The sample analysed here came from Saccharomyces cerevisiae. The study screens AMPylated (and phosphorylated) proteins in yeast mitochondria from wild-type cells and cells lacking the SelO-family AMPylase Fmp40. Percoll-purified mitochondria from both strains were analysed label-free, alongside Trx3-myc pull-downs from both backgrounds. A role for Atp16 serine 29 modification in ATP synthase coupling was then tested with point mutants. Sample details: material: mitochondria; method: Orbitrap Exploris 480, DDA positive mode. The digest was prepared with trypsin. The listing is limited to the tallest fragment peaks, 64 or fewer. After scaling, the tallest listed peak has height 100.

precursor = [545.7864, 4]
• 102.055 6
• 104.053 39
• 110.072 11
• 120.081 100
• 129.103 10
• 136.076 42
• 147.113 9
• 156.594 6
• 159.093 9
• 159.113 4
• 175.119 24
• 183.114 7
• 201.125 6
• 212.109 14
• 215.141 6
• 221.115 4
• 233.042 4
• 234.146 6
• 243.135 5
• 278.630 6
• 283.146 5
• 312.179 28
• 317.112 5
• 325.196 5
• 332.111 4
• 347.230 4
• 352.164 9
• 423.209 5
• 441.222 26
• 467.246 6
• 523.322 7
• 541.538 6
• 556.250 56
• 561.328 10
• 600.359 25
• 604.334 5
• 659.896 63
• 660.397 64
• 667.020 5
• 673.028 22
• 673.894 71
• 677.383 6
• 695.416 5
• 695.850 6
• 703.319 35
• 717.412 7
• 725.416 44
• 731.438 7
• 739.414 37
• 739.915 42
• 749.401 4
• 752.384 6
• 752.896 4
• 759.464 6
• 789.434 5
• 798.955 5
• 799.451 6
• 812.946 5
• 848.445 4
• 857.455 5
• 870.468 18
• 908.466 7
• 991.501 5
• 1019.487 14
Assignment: YFRPIIVRPGFMFDEHR 99%
Modified residues: none; Calculated mass: 2179.1149 Da; Mass error: +0.7 ppm; Matched intensity: 66%; Backbone bonds with an ion: 12 of 16; Species: Saccharomyces cerevisiae; Measured neutral mass: 2179.116 Da
Labelled peaks:
mz,ion
102.055,E immonium
104.053,M immonium
110.072,H immonium
120.081,F immonium
136.076,Y immonium
156.594,y2^2
175.119,y1
212.109,y3-H2O^2
221.115,y3^2
278.630,y4^2
283.146,a2
312.179,y2
352.164,y5^2
423.209,y3-H2O
441.222,y3
467.246,b3
523.322,b8^2
541.538,parent-NH3^4
556.250,y4
600.359,b10^2
673.028,y16^3
673.894,b11^2
677.383,b5
695.850,y11^2
703.319,y5
739.414,b12^2
739.915,b12^2+i
752.384,y12^2
812.946,b13^2
848.445,y14-H2O^2
857.455,y14^2
870.468,b14^2